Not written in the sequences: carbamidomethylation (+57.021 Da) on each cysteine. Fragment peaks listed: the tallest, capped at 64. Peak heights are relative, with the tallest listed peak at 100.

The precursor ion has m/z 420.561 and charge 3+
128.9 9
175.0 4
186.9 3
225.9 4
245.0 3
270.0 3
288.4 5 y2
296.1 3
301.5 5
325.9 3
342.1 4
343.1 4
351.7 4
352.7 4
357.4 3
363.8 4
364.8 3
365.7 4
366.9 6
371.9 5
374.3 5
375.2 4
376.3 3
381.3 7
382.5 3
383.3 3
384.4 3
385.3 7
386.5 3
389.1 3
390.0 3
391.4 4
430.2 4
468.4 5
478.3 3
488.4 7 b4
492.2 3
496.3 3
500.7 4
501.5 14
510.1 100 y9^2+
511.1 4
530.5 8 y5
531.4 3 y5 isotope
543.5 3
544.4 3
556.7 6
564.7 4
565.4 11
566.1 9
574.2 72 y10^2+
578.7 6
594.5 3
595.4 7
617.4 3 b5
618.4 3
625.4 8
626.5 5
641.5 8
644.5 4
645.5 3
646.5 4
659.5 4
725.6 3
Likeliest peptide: (+42.01)-AKM(+15.99)VELNAGLR
Estimated confidence: 55%
Alternative assignments: AK(+42.01)M(+15.99)VELNAGLR - 30%

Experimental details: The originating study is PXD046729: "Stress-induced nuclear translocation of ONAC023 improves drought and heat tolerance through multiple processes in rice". Sampled organism(s): Oryza sativa. Sample details: strain: Zhonghua 11 (japonica); material: seedlings; extract: anti-FLAG immunoprecipitation, in-gel trypsin digest. Spectrometer: LTQ Orbitrap Velos. Fragment tolerance: 0.5 m/z.